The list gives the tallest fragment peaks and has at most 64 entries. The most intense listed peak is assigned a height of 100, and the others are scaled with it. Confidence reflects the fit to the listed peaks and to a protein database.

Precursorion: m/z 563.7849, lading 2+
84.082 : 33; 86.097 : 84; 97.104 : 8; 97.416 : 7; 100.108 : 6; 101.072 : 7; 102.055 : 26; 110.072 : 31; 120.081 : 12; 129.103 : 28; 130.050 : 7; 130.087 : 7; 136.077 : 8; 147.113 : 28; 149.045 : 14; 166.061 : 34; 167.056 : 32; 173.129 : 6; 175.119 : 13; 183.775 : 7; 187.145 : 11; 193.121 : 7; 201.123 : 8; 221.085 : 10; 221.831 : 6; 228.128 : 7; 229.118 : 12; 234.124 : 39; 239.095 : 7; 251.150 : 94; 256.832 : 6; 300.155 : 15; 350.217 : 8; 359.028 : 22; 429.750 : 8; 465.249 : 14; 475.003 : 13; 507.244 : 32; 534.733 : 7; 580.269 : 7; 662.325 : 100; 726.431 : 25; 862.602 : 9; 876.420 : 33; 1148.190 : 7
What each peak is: 175.12 y1 +R; 662.33 y5; 876.42 y7 +VD; 507.24 y8++ +H; 251.15 b2 +LH; 350.22 b3 +V; 465.25 b4 +D; 86.10 L/I immonium; 102.06 E immonium; 110.07 H immonium; 120.08 F immonium
Interpretation: LHVDPENFR
Certainty: medium, 80%

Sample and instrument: organism=Homo sapiens. Recorded for this sample: material: erythroid cells differentiated from umbilical cord blood; fraction: SCX fraction 2; method: label-free, Q Exactive. Fragmentation | HCD.